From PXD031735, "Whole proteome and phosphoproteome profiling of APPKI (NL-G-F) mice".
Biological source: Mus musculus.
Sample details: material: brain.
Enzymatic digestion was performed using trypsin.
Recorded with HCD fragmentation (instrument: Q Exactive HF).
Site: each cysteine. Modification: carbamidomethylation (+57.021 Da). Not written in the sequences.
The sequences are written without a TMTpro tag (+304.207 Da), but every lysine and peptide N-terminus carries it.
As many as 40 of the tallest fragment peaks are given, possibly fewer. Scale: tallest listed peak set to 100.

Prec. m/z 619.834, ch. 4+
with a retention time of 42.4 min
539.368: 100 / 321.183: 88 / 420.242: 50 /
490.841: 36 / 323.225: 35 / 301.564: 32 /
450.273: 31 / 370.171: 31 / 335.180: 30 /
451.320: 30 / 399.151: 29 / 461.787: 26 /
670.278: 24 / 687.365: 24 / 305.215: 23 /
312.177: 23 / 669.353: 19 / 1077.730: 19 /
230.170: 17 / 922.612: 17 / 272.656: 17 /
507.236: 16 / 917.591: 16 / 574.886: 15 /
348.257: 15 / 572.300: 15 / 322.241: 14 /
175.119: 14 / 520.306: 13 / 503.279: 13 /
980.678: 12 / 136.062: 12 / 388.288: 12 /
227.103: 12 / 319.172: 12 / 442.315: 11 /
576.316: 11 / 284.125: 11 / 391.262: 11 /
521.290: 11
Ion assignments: 284.125 is PEG internal, 305.215 is intact tag, 399.151 is PEGD internal, 420.242 is b1, 442.315 is y2²⁺, 451.320 is y1, 490.841 is y3²⁺, 503.279 is b2-CH4SO, 539.368 is y4²⁺, 574.886 is y5²⁺, 670.278 is b3-CH4SO, 980.678 is y3, 1077.730 is y4
First choice: DM[Oxidation]S[Phospho]PPEGDVAPPKK (probable, 90%)
Modifications: oxidation on M2 and phosphorylation on S3
Theoretical neutral mass: 2475.2902 Da
Backbone bonds with an ion: 6 of 13
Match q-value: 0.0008
Stretches of unproven order: M2-V9